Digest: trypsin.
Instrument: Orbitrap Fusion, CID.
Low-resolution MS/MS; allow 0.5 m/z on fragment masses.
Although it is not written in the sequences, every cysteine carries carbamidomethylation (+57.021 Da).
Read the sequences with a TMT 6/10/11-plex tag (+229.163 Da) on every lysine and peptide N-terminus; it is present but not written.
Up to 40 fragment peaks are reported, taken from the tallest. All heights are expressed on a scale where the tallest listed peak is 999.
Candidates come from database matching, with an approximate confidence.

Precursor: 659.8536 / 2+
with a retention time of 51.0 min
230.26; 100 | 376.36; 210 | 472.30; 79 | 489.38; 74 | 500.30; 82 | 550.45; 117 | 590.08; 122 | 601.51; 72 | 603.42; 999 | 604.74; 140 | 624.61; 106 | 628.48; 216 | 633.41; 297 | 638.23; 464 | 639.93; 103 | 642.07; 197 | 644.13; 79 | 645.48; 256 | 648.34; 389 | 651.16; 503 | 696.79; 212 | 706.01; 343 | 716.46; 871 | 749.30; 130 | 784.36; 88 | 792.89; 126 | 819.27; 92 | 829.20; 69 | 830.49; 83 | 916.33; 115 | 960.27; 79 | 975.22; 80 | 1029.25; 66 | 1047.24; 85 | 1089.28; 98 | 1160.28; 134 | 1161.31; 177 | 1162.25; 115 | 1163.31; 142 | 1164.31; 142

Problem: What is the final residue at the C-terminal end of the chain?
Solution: Arginine (R).

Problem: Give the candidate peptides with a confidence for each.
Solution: NGVTDLSMPR
Match confidence: almost certain

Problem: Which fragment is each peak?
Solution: 603.42: y(5)+, 819.27: y(7)+, 500.30: b(3)+, 601.51: b(4)+, 716.46: b(5)+, 916.33: b(7)+, 651.16: parent-H2O++

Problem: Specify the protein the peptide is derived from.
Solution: ADP-ribose glycohydrolase OARD1 (OARD1, Q9Y530), residues 110 to 119.